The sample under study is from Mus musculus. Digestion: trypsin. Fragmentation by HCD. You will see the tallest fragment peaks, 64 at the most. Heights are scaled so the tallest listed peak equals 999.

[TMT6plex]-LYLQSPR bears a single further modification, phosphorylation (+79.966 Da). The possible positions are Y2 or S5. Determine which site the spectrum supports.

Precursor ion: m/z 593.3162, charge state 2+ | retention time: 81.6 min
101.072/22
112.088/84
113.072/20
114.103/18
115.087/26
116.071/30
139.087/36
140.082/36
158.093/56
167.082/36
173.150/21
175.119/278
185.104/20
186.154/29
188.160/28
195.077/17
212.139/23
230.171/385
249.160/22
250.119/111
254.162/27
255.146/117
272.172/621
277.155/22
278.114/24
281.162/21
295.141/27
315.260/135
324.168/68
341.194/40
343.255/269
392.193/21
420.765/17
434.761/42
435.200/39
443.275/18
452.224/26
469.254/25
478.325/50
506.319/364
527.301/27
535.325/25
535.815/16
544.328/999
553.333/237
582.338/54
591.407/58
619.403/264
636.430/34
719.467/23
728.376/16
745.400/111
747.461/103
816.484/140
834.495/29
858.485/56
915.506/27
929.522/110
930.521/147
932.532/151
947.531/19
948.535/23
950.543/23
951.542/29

The modified site is S5, giving [TMT6plex]-LYLQS[Phospho]PR. Putting the modification on S5 matches b2 at 506.319, b3 at 619.403 and b4 at 747.461; putting it on Y2 does not.

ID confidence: near certain, 99%
Ions assigned: 101.072 immonium Q, 112.088 immonium R-NH3, 158.093 y1-NH3, 175.119 y1, 230.171 tag ion, 249.160 internal YL-CO, 254.162 y2-H2O, 255.146 y2-NH3, 272.172 y2, 277.155 internal YL, 315.260 a1, 341.194 y3-H3PO4, 343.255 b1, 469.254 y4-H3PO4, 478.325 a2, 506.319 b2, 544.328 precursor-H3PO4^2, 582.338 y5-H3PO4, 591.407 a3, 619.403 b3, 719.467 a4, 745.400 y6-H3PO4, 747.461 b4, 816.484 b5-H3PO4